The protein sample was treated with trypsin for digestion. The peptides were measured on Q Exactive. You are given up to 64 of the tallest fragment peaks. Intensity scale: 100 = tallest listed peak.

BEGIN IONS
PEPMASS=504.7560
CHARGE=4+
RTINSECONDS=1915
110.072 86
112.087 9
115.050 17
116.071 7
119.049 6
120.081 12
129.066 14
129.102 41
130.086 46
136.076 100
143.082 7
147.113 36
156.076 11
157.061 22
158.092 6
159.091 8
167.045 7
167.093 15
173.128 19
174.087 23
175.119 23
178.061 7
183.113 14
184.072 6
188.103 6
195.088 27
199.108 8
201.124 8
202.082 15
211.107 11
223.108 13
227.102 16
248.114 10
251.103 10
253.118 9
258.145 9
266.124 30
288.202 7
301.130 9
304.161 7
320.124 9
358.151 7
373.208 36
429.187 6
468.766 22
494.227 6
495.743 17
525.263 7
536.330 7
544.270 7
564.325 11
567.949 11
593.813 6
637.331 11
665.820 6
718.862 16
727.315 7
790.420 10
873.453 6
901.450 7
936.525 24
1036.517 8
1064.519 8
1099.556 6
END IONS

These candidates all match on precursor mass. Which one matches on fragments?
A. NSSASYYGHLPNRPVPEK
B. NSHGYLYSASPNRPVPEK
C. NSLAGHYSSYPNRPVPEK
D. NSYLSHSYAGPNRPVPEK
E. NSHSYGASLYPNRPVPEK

Choose C, NSLAGHYSSYPNRPVPEK. For the b and y ions, the match counts are 5 for A, 5 for B, 11 for C, 5 for D and 5 for E.

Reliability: 99%
Marked peaks: imm H at 110.072; imm R-NH3 at 112.087; AG internal at 129.066; y1-H2O at 129.102; y1-NH3 at 130.086; imm Y at 136.076; y1 at 147.113; GH-CO internal at 167.093; SL-CO internal at 173.128; a2 at 174.087; SL-H2O internal at 183.113; b2-H2O at 184.072; GH internal at 195.088; PE-CO internal at 199.108; SL internal at 201.124; b2 at 202.082; YS-CO internal at 223.108; PE internal at 227.102; YS internal at 251.103; y2-H2O at 258.145; AGH internal at 266.124; HY internal at 301.130; GHY internal at 358.151; y3 at 373.208; AGHY internal at 429.187; y8^2 at 468.766; y13^3 at 525.263; y14^3 at 544.270; PNRPV internal at 564.325; y15^3 at 567.949; y10^2 at 593.813; y11^2 at 637.331; y12^2 at 718.862; y8 at 936.525